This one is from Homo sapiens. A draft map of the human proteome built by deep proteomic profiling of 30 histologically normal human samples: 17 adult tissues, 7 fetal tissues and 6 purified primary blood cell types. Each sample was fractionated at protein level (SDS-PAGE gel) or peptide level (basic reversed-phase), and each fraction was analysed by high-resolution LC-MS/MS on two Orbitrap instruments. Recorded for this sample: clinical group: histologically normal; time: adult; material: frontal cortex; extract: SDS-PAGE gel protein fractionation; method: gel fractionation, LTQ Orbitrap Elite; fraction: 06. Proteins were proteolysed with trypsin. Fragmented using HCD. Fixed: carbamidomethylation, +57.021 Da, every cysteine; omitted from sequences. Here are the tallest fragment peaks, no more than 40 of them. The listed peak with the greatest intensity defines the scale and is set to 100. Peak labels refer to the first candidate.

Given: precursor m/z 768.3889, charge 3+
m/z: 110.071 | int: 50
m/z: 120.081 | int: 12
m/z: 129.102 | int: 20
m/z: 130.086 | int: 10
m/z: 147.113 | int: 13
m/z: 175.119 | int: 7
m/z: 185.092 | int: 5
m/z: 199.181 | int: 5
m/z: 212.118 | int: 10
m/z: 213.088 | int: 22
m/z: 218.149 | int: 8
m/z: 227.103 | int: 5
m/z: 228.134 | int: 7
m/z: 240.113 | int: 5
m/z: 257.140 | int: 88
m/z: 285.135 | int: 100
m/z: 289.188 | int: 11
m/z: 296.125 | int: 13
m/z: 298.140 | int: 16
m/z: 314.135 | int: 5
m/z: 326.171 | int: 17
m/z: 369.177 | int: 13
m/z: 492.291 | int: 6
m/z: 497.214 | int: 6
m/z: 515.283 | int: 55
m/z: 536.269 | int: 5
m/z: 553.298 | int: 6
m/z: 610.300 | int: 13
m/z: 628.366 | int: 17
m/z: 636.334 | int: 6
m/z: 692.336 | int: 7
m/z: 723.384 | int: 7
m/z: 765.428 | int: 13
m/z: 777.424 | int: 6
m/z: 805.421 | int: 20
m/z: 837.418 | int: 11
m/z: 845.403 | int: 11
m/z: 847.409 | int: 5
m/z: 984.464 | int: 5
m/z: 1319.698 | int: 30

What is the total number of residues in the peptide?
The peptide is 20 residues long.

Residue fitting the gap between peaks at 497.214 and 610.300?
Spacing 113.086 -> leucine or isoleucine (L/I), residue mass 113.084.

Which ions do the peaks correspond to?
147.113 -> y(1); 218.149 -> y(2); 289.188 -> y(3); 515.283 -> y(5); 628.366 -> y(6); 765.428 -> y(7); 1319.698 -> y(12); 285.135 -> b(2); 497.214 -> b(4); 610.300 -> b(5); 723.384 -> b(6); 984.464 -> b(8); 129.102 -> y(1)-H2O; 130.086 -> y(1)-NH3; 257.140 -> a(2); 185.092 -> internal-PS; 213.088 -> internal-PD; 227.103 -> internal-PE; 228.134 -> internal-LN; 296.125 -> internal-PSE-H2O; 298.140 -> internal-PEA; 314.135 -> internal-PSE; 326.171 -> internal-PDI; 369.177 -> internal-PEAA; 492.291 -> internal-LQHL; 553.298 -> internal-PDILN; 692.336 -> internal-PSELQH; 110.071 -> imm(H); 120.081 -> imm(F)

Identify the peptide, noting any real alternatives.
HFPDILNM[Oxidation]PSELQHLPEAAK
Match probability: 99%

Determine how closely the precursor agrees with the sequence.
With a calculated m/z of 768.3878, the error comes to +1.4 ppm.

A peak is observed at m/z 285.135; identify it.
It is b(2) at m/z 285.135: the first 2 residues (HF), charge 1+.